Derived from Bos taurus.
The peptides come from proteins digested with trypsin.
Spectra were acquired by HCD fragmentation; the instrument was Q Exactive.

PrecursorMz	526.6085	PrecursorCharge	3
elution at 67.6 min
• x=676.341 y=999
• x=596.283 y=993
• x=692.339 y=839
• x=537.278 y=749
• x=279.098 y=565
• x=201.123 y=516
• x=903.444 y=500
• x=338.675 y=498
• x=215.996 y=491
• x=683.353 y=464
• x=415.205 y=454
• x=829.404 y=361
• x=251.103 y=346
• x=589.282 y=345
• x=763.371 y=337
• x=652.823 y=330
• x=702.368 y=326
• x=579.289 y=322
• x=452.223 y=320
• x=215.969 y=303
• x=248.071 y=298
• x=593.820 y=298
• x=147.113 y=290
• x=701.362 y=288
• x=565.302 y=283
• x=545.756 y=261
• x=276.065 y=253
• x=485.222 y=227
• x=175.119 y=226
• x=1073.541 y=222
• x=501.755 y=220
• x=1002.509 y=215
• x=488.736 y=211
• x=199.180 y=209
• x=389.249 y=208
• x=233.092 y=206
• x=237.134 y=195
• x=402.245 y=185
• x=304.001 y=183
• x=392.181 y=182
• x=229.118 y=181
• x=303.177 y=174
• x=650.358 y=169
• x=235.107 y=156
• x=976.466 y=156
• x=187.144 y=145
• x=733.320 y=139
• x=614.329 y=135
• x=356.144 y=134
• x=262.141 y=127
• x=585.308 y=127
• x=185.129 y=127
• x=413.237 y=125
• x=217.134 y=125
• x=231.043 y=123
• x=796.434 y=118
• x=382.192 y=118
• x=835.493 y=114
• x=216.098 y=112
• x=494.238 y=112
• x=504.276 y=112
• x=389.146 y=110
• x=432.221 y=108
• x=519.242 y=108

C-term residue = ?
Arginine, R.

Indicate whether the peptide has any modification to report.
None.

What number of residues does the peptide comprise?
14 residues in total.

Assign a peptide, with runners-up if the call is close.
YDLIAVSNHYGGLR - 0.99

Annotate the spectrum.
y10(2+) = 537.278, b2 = 279.098, y8 = 903.444, a2 = 251.103, y6 = 702.368, y8(2+) = 452.223, y11(2+) = 593.820, y5 = 565.302, y1 = 175.119, y10 = 1073.541, y9(2+) = 501.755, y9 = 1002.509, y4 = 402.245, b3 = 392.181, y12(2+) = 650.358, y11-17(2+) = 585.308, int. DLIA = 413.237
Likely interfering peptide: HVITYSLSPFEQR [z=3] - b2 = 237.134, y2 = 303.177, y3 = 432.221, y4 = 579.289, b5 = 614.329, y5 = 676.341, b6 = 701.362, y6 = 763.371